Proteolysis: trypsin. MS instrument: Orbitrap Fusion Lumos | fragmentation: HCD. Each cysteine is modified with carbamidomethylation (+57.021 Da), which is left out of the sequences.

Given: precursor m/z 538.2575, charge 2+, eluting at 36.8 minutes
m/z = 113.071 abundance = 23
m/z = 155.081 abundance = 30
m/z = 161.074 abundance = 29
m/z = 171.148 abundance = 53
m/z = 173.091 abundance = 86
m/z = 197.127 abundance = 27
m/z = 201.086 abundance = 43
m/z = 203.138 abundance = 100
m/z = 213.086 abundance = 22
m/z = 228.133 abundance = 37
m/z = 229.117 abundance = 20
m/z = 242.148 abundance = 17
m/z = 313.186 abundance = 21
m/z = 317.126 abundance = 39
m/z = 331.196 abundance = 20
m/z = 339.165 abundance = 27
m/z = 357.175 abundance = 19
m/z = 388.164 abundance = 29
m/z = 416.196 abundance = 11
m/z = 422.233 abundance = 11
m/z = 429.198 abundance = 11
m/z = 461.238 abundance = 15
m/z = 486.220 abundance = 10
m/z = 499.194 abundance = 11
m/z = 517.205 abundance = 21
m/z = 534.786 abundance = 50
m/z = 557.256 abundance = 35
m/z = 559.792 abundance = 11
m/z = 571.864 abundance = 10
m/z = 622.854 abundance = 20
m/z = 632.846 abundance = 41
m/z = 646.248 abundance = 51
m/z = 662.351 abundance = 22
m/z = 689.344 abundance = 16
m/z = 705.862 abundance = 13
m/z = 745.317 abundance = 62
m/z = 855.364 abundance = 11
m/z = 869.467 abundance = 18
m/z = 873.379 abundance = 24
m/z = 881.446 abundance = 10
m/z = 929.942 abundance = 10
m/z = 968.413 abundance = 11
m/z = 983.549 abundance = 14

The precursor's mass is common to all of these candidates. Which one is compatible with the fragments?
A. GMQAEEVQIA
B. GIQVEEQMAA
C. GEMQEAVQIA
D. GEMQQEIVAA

A
A count of matched b and y ions gives 8 for A, 0 for B, 5 for C and 0 for D.

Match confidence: near certain, 99%
Assigned peaks: 203.14 is y2, 331.20 is y3, 317.13 is b3, 388.16 is b4, 517.21 is b5, 646.25 is b6, 745.32 is b7, 873.38 is b8, 313.19 is y3-H2O, 499.19 is b5-H2O, 855.36 is b8-H2O, 161.07 is a2, 339.17 is int. EVQ-H2O, 357.18 is int. EVQ, 429.20 is int. AEEV, 486.22 is int. EEVQ